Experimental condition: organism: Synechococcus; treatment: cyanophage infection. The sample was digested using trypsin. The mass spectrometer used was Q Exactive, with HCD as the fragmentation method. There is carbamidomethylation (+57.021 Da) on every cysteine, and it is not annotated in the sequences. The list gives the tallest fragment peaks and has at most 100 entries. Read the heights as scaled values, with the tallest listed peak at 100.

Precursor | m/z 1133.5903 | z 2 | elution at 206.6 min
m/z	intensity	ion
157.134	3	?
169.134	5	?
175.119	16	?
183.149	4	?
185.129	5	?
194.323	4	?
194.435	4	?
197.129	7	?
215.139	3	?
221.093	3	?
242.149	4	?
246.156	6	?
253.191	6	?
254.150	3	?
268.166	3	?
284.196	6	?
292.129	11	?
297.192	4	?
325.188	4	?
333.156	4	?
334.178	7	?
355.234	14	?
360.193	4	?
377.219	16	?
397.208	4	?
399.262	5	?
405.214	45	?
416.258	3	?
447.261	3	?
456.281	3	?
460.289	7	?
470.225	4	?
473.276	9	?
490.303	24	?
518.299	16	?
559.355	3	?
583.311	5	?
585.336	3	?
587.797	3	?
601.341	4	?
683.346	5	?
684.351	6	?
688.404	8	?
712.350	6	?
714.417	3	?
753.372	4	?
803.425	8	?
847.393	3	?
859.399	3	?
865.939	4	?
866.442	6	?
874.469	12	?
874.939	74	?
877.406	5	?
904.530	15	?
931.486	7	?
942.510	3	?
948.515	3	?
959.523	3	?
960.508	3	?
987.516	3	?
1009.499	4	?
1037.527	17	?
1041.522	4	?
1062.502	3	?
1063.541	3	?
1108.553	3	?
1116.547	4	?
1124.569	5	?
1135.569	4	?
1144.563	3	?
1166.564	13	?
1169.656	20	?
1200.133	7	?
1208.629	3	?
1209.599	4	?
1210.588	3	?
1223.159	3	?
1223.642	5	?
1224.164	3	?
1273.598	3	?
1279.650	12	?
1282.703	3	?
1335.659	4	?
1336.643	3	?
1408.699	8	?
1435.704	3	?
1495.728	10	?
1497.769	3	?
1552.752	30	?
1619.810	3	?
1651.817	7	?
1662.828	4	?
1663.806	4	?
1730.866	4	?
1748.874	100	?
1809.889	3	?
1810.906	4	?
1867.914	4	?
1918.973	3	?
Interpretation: none found
Observed mass: 2265.166 Da